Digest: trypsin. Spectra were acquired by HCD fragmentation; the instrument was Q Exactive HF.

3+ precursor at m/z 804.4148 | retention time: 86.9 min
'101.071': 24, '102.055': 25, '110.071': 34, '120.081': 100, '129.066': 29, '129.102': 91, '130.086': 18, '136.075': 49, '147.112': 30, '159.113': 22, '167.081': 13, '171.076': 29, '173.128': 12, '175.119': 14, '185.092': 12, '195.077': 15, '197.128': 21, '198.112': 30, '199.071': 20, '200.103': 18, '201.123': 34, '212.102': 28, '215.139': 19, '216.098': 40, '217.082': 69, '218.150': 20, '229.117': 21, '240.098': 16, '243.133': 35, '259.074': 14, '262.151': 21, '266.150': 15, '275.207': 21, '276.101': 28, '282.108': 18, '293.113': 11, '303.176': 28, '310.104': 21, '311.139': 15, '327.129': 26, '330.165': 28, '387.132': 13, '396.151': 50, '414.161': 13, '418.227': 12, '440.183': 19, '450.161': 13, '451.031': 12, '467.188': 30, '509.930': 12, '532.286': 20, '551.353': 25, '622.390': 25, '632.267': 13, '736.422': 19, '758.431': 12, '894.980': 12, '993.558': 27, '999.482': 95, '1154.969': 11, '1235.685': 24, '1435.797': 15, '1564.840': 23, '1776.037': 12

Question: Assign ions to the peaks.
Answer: 147.112 = y(1) +K, 275.207 = y(2) +K, 551.353 = y(4) +YL, 622.390 = y(5) +A, 993.558 = y(8) +EEL, 1235.685 = y(9) +K(gg), 1435.797 = y(11) +SL, 1564.840 = y(12) +E, 217.082 = b(2) +TD, 330.165 = b(3) +L, 129.102 = y(1)-H2O, 130.086 = y(1)-NH3, 894.980 = y(14)-NH3²⁺, 199.071 = b(2)-H2O, 101.071 = Imm-Q, 102.055 = Imm-E, 136.075 = Imm-Y

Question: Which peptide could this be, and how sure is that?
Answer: TDLEM(ox)QIESLK(gg)EELAYLKK, probability 90%

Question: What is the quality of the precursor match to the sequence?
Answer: Theoretical m/z = 804.4173, thus error = -3.1 ppm.

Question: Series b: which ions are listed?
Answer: b2 and b3.

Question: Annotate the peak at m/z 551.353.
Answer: The ion observed at m/z 551.353 is y(4). It represents the last 4 residues (YLKK), charge 1+.

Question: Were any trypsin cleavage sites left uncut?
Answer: 1 missed: after K18.